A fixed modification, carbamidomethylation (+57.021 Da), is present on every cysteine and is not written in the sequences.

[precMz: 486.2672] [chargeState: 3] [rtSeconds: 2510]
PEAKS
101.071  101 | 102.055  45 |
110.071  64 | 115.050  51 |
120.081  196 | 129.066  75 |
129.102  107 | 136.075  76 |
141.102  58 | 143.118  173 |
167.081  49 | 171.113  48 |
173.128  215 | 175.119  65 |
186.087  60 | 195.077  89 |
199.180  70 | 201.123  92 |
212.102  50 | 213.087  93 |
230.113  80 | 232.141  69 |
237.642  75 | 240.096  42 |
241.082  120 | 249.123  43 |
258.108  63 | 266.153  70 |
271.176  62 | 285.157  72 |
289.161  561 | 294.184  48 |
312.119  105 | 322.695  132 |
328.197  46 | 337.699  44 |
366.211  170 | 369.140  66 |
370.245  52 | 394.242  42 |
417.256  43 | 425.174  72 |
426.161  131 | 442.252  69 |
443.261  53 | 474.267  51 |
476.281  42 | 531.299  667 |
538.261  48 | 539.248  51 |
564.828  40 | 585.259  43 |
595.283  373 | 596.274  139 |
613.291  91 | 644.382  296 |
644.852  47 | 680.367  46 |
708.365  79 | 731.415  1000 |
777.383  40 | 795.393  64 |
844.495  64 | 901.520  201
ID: QEAGGLGISIK[+114.0429]GGR 0.99
Elemental formula: C60H105N21O21
Matched intensity: 76%
Cleavages seen: 10 of 13
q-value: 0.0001
Source protein: Beta-2-syntrophin (Sntb2, Q61235)
Location: 101-114
Neutral mass: 1455.780 Da
Stretches of unproven order: Q1-E2, G4-L6
Fragment annotation:
a1: 101.071
Imm-E: 102.055
internal GG: 115.050
internal AG: 129.066
internal GL-CO: 143.118
internal GL: 171.113
internal IS-CO: 173.128
y1: 175.119
internal AGG: 186.087
internal IS: 201.123
a2: 230.113
y2: 232.141
b2-H2O: 240.096
b2-NH3: 241.082
b2: 258.108
y4^2+: 266.153
internal GGLG: 285.157
y3: 289.161
b3-NH3: 312.119
y5^2+: 322.695
y6^2+: 366.211
b4-NH3: 369.140
b5-H2O: 425.174
b5-NH3: 426.161
internal SIK[+114.0429]: 443.261
y4: 531.299
b6-H2O: 538.261
b6-NH3: 539.248
y11^2+: 564.828
b7-H2O: 595.283
b7: 613.291
y5: 644.382
b8-H2O: 708.365
y6: 731.415
b9-H2O: 795.393
y7: 844.495
y8: 901.520

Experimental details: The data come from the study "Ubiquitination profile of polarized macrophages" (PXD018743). The analysed material came from Mus musculus. Sample conditions: material: macrophages; treatment: vehicle (PBS); extract: K-ε-GG ubiquitin remnant peptide enrichment. The protein sample was treated with trypsin for digestion. The instrument in this experiment was Q Exactive; ions were fragmented by HCD.